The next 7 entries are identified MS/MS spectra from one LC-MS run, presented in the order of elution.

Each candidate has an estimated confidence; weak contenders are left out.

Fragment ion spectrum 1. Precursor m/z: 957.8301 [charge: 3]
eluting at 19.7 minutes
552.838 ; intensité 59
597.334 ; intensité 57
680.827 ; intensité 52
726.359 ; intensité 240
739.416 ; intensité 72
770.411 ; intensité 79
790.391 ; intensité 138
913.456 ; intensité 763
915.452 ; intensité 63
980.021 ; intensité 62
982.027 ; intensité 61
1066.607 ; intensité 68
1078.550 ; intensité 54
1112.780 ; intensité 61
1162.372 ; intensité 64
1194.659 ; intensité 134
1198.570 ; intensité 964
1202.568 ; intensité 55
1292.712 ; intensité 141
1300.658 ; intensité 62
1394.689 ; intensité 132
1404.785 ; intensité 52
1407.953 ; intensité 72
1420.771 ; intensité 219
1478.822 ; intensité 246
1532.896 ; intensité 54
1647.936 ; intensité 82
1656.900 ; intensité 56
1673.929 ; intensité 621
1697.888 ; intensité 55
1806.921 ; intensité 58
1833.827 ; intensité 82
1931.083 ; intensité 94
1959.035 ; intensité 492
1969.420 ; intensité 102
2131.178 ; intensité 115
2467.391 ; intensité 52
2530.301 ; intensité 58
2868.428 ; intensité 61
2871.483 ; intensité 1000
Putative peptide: KAVQGGGATPVVGAVQGPVPGMPPM[Oxidation]TQAPR
Match confidence: 0.90
Chemical formula: C124H207N37O37S2
Bond coverage: 9 of 29
Organism: Homo sapiens
Precursor neutral mass: 2870.468 Da
Ions assigned:
552.838 ; intensité 59 ?
597.334 ; intensité 57 b_14(2+)
680.827 ; intensité 52 ?
726.359 ; intensité 240 y_14(2+)
739.416 ; intensité 72 b_17(2+)
770.411 ; intensité 79 b_9
790.391 ; intensité 138 y_15(2+)
913.456 ; intensité 763 y_8
915.452 ; intensité 63 ?
980.021 ; intensité 62 b_22(2+)
982.027 ; intensité 61 ?
1066.607 ; intensité 68 ?
1078.550 ; intensité 54 ?
1112.780 ; intensité 61 ?
1162.372 ; intensité 64 ?
1194.659 ; intensité 134 ?
1198.570 ; intensité 964 y_11
1202.568 ; intensité 55 ?
1292.712 ; intensité 141 b_15
1300.658 ; intensité 62 b_28(2+)
1394.689 ; intensité 132 y_13
1404.785 ; intensité 52 ?
1407.953 ; intensité 72 ?
1420.771 ; intensité 219 b_16
1478.822 ; intensité 246 ?
1532.896 ; intensité 54 ?
1647.936 ; intensité 82 ?
1656.900 ; intensité 56 b_19-NH3
1673.929 ; intensité 621 b_19
1697.888 ; intensité 55 ?
1806.921 ; intensité 58 y_18
1833.827 ; intensité 82 ?
1931.083 ; intensité 94 ?
1959.035 ; intensité 492 b_22
1969.420 ; intensité 102 ?
2131.178 ; intensité 115 ?
2467.391 ; intensité 52 ?
2530.301 ; intensité 58 ?
2868.428 ; intensité 61 ?
2871.483 ; intensité 1000 precursor

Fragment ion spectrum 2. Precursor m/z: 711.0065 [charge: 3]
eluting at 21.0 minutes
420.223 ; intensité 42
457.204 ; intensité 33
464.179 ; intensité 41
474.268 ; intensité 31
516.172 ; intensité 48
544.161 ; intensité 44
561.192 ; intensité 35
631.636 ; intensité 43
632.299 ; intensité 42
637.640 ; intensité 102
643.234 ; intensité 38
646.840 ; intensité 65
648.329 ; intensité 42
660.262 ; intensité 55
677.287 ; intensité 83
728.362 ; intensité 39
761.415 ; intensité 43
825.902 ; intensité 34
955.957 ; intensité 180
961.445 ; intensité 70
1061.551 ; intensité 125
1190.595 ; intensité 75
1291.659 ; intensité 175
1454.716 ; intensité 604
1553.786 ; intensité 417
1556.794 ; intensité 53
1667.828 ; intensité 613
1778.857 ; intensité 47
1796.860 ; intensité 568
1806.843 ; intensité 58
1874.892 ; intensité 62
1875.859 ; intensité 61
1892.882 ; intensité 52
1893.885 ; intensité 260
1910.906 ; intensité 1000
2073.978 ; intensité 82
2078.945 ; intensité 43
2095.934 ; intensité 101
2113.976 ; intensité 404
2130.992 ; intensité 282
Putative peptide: GYNENVYTEDGKLDIWSK
Match confidence: 0.99
Chemical formula: C95H139N23O33
Bond coverage: 12 of 17
Organism: Homo sapiens
Precursor neutral mass: 2129.998 Da
Ions assigned:
420.223 ; intensité 42 y_3
457.204 ; intensité 33 internal NENV
464.179 ; intensité 41 b_4
474.268 ; intensité 31 ?
516.172 ; intensité 48 ?
544.161 ; intensité 44 ?
561.192 ; intensité 35 b_5-NH3
631.636 ; intensité 43 ?
632.299 ; intensité 42 ?
637.640 ; intensité 102 y_16(3+)
643.234 ; intensité 38 ?
646.840 ; intensité 65 ?
648.329 ; intensité 42 y_5
660.262 ; intensité 55 b_6-NH3
677.287 ; intensité 83 b_6
728.362 ; intensité 39 ?
761.415 ; intensité 43 y_6
825.902 ; intensité 34 y_14-NH3(2+)
955.957 ; intensité 180 y_16(2+)
961.445 ; intensité 70 ?
1061.551 ; intensité 125 y_9
1190.595 ; intensité 75 y_10
1291.659 ; intensité 175 y_11
1454.716 ; intensité 604 y_12
1553.786 ; intensité 417 y_13
1556.794 ; intensité 53 ?
1667.828 ; intensité 613 y_14
1778.857 ; intensité 47 y_15-H2O
1796.860 ; intensité 568 y_15
1806.843 ; intensité 58 ?
1874.892 ; intensité 62 ?
1875.859 ; intensité 61 ?
1892.882 ; intensité 52 y_16-H2O
1893.885 ; intensité 260 y_16-NH3
1910.906 ; intensité 1000 y_16
2073.978 ; intensité 82 y_17
2078.945 ; intensité 43 ?
2095.934 ; intensité 101 ?
2113.976 ; intensité 404 ?
2130.992 ; intensité 282 precursor

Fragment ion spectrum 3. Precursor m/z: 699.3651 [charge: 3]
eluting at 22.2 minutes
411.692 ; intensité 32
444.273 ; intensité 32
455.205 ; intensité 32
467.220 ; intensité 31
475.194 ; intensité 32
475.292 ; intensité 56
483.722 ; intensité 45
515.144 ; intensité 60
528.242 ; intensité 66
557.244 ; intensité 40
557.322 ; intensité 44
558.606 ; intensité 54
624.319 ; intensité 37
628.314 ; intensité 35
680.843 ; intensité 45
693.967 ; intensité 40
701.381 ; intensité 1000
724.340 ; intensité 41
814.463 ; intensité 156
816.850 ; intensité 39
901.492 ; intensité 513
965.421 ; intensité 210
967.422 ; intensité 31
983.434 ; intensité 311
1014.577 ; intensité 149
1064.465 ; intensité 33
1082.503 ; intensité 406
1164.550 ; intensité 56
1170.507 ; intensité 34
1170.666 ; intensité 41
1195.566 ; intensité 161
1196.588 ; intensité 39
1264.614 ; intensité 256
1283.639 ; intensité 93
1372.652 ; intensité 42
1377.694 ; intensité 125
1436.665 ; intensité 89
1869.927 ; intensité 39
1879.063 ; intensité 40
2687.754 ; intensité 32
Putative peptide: QMHQINSSGVLSLPELSQK
Match confidence: 0.90
Chemical formula: C89H150N26O30S
Bond coverage: 7 of 18
Organism: Homo sapiens
Precursor neutral mass: 2095.073 Da
Ions assigned:
411.692 ; intensité 32 ?
444.273 ; intensité 32 ?
455.205 ; intensité 32 ?
467.220 ; intensité 31 ?
475.194 ; intensité 32 ?
475.292 ; intensité 56 y_4
483.722 ; intensité 45 ?
515.144 ; intensité 60 ?
528.242 ; intensité 66 ?
557.244 ; intensité 40 ?
557.322 ; intensité 44 y_10(2+)
558.606 ; intensité 54 ?
624.319 ; intensité 37 ?
628.314 ; intensité 35 ?
680.843 ; intensité 45 ?
693.967 ; intensité 40 ?
701.381 ; intensité 1000 y_6
724.340 ; intensité 41 ?
814.463 ; intensité 156 y_7
816.850 ; intensité 39 ?
901.492 ; intensité 513 y_8
965.421 ; intensité 210 b_9-H2O
967.422 ; intensité 31 ?
983.434 ; intensité 311 b_9
1014.577 ; intensité 149 y_9
1064.465 ; intensité 33 ?
1082.503 ; intensité 406 b_10
1164.550 ; intensité 56 ?
1170.507 ; intensité 34 ?
1170.666 ; intensité 41 y_11
1195.566 ; intensité 161 b_11
1196.588 ; intensité 39 ?
1264.614 ; intensité 256 b_12-H2O
1283.639 ; intensité 93 ?
1372.652 ; intensité 42 ?
1377.694 ; intensité 125 b_13-H2O
1436.665 ; intensité 89 ?
1869.927 ; intensité 39 ?
1879.063 ; intensité 40 ?
2687.754 ; intensité 32 ?

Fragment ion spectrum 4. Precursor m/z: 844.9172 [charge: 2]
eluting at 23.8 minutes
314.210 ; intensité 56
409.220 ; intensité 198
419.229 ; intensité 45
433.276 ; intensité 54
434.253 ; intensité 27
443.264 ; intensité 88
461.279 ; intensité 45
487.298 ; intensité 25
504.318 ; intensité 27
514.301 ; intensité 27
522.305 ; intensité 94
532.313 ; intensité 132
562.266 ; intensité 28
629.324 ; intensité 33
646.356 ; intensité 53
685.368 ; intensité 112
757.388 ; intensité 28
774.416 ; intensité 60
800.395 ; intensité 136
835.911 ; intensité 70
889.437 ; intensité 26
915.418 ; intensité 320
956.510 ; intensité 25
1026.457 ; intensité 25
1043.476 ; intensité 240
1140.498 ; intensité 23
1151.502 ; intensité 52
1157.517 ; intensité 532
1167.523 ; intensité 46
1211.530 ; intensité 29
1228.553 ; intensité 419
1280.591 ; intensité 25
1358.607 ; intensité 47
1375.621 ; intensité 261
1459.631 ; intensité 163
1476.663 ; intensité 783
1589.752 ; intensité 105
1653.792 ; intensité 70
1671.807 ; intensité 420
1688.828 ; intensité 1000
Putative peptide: VITFANQDDYISFR
Match confidence: 0.99
Chemical formula: C77H113N19O24
Bond coverage: 11 of 13
Organism: Homo sapiens
Precursor neutral mass: 1687.820 Da
Ions assigned:
314.210 ; intensité 56 b_3
409.220 ; intensité 198 y_3
419.229 ; intensité 45 ?
433.276 ; intensité 54 ?
434.253 ; intensité 27 ?
443.264 ; intensité 88 b_4-H2O
461.279 ; intensité 45 b_4
487.298 ; intensité 25 ?
504.318 ; intensité 27 a_5
514.301 ; intensité 27 b_5-H2O
522.305 ; intensité 94 y_4
532.313 ; intensité 132 b_5
562.266 ; intensité 28 ?
629.324 ; intensité 33 b_6-NH3
646.356 ; intensité 53 b_6
685.368 ; intensité 112 y_5
757.388 ; intensité 28 b_7-NH3
774.416 ; intensité 60 b_7
800.395 ; intensité 136 y_6
835.911 ; intensité 70 precursor-H2O(2+)
889.437 ; intensité 26 b_8
915.418 ; intensité 320 y_7
956.510 ; intensité 25 ?
1026.457 ; intensité 25 y_8-NH3
1043.476 ; intensité 240 y_8
1140.498 ; intensité 23 y_9-NH3
1151.502 ; intensité 52 ?
1157.517 ; intensité 532 y_9
1167.523 ; intensité 46 b_10
1211.530 ; intensité 29 y_10-NH3
1228.553 ; intensité 419 y_10
1280.591 ; intensité 25 b_11
1358.607 ; intensité 47 y_11-NH3
1375.621 ; intensité 261 y_11
1459.631 ; intensité 163 y_12-NH3
1476.663 ; intensité 783 y_12
1589.752 ; intensité 105 y_13
1653.792 ; intensité 70 ?
1671.807 ; intensité 420 ?
1688.828 ; intensité 1000 precursor

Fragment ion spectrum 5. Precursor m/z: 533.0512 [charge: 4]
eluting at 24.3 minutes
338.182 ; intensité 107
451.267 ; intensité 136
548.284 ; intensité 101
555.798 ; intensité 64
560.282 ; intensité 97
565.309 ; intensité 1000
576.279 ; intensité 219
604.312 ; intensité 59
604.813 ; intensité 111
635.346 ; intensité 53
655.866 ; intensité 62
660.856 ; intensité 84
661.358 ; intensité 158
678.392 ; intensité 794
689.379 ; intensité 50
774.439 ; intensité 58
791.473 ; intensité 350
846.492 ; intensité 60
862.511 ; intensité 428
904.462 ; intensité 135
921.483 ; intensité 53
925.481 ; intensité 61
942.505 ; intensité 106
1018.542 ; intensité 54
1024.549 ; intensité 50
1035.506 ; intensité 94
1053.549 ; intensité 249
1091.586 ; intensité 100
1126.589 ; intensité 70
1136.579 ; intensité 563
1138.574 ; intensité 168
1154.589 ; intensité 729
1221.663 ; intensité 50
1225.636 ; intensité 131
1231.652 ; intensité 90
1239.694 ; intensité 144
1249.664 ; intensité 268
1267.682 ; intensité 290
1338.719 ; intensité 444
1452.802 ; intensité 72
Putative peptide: LHNKPTFSQTIALLNIYR
Match confidence: 0.99
Chemical formula: C98H157N27O26
Bond coverage: 9 of 17
Organism: Homo sapiens
Precursor neutral mass: 2128.176 Da
Ions assigned:
338.182 ; intensité 107 y_2
451.267 ; intensité 136 y_3
548.284 ; intensité 101 y_4-NH3
555.798 ; intensité 64 ?
560.282 ; intensité 97 ?
565.309 ; intensité 1000 y_4
576.279 ; intensité 219 ?
604.312 ; intensité 59 ?
604.813 ; intensité 111 ?
635.346 ; intensité 53 ?
655.866 ; intensité 62 ?
660.856 ; intensité 84 b_12-H2O(2+)
661.358 ; intensité 158 y_5-NH3
678.392 ; intensité 794 y_5
689.379 ; intensité 50 ?
774.439 ; intensité 58 y_6-NH3
791.473 ; intensité 350 y_6
846.492 ; intensité 60 ?
862.511 ; intensité 428 y_7
904.462 ; intensité 135 ?
921.483 ; intensité 53 ?
925.481 ; intensité 61 b_8
942.505 ; intensité 106 ?
1018.542 ; intensité 54 ?
1024.549 ; intensité 50 ?
1035.506 ; intensité 94 ?
1053.549 ; intensité 249 b_9
1091.586 ; intensité 100 ?
1126.589 ; intensité 70 ?
1136.579 ; intensité 563 b_10-H2O
1138.574 ; intensité 168 ?
1154.589 ; intensité 729 b_10
1221.663 ; intensité 50 ?
1225.636 ; intensité 131 ?
1231.652 ; intensité 90 ?
1239.694 ; intensité 144 ?
1249.664 ; intensité 268 b_11-H2O
1267.682 ; intensité 290 b_11
1338.719 ; intensité 444 b_12
1452.802 ; intensité 72 ?

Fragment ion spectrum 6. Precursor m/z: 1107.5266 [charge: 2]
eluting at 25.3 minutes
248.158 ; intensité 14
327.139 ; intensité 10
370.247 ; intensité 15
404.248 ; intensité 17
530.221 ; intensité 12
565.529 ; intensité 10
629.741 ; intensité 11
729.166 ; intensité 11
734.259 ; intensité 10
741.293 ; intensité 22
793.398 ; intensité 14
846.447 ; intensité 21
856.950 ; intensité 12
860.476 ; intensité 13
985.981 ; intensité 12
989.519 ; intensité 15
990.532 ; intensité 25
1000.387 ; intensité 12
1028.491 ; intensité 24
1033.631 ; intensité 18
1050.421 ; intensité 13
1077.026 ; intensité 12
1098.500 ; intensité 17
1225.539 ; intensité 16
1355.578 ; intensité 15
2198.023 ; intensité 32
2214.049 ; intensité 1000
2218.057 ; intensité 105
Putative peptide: GTSNM[Oxidation]SFEELLELQSQVGTK
Match confidence: 0.90
Chemical formula: C93H152N24O36S
Bond coverage: 5 of 19
Organism: Homo sapiens
Precursor neutral mass: 2213.039 Da
Ions assigned:
248.158 ; intensité 14 y_2
327.139 ; intensité 10 ?
370.247 ; intensité 15 ?
404.248 ; intensité 17 y_4
530.221 ; intensité 12 ?
565.529 ; intensité 10 ?
629.741 ; intensité 11 ?
729.166 ; intensité 11 ?
734.259 ; intensité 10 ?
741.293 ; intensité 22 ?
793.398 ; intensité 14 ?
846.447 ; intensité 21 ?
856.950 ; intensité 12 ?
860.476 ; intensité 13 y_8
985.981 ; intensité 12 ?
989.519 ; intensité 15 y_9
990.532 ; intensité 25 ?
1000.387 ; intensité 12 ?
1028.491 ; intensité 24 y_18(2+)
1033.631 ; intensité 18 ?
1050.421 ; intensité 13 ?
1077.026 ; intensité 12 ?
1098.500 ; intensité 17 ?
1225.539 ; intensité 16 b_11
1355.578 ; intensité 15 ?
2198.023 ; intensité 32 ?
2214.049 ; intensité 1000 precursor
2218.057 ; intensité 105 ?

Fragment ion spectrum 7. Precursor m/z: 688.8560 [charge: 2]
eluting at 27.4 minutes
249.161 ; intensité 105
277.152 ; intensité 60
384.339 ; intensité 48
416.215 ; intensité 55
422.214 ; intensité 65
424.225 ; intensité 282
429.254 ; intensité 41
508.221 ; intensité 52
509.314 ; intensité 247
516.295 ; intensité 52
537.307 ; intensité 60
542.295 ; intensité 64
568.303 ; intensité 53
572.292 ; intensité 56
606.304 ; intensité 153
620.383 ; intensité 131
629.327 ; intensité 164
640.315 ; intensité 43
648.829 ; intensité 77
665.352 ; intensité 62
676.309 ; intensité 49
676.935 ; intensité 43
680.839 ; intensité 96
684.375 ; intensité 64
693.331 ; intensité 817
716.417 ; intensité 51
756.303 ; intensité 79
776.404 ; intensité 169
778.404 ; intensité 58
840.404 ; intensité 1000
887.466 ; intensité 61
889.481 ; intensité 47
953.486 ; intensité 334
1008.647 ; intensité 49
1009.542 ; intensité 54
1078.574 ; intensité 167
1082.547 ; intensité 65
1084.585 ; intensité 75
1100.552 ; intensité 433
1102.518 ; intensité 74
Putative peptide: YLFIFSVANM[Oxidation]R
Match confidence: 0.99
Chemical formula: C65H97N15O16S
Bond coverage: 5 of 10
Organism: Homo sapiens
Precursor neutral mass: 1375.697 Da
Ions assigned:
249.161 ; intensité 105 a_2
277.152 ; intensité 60 b_2
384.339 ; intensité 48 ?
416.215 ; intensité 55 ?
422.214 ; intensité 65 ?
424.225 ; intensité 282 b_3
429.254 ; intensité 41 ?
508.221 ; intensité 52 ?
509.314 ; intensité 247 a_4
516.295 ; intensité 52 ?
537.307 ; intensité 60 b_4
542.295 ; intensité 64 ?
568.303 ; intensité 53 ?
572.292 ; intensité 56 ?
606.304 ; intensité 153 y_5
620.383 ; intensité 131 ?
629.327 ; intensité 164 ?
640.315 ; intensité 43 ?
648.829 ; intensité 77 ?
665.352 ; intensité 62 ?
676.309 ; intensité 49 y_6-NH3
676.935 ; intensité 43 ?
680.839 ; intensité 96 ?
684.375 ; intensité 64 b_5
693.331 ; intensité 817 y_6
716.417 ; intensité 51 ?
756.303 ; intensité 79 ?
776.404 ; intensité 169 y_7-CH4SO
778.404 ; intensité 58 ?
840.404 ; intensité 1000 y_7
887.466 ; intensité 61 ?
889.481 ; intensité 47 ?
953.486 ; intensité 334 y_8
1008.647 ; intensité 49 ?
1009.542 ; intensité 54 ?
1078.574 ; intensité 167 ?
1082.547 ; intensité 65 y_9-H2O
1084.585 ; intensité 75 ?
1100.552 ; intensité 433 y_9
1102.518 ; intensité 74 ?

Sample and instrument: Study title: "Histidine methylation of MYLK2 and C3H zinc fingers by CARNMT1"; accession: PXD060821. Species in the dataset: Caenorhabditis elegans and Homo sapiens. Digestion enzyme: trypsin. The instrument in this experiment was timsTOF Pro.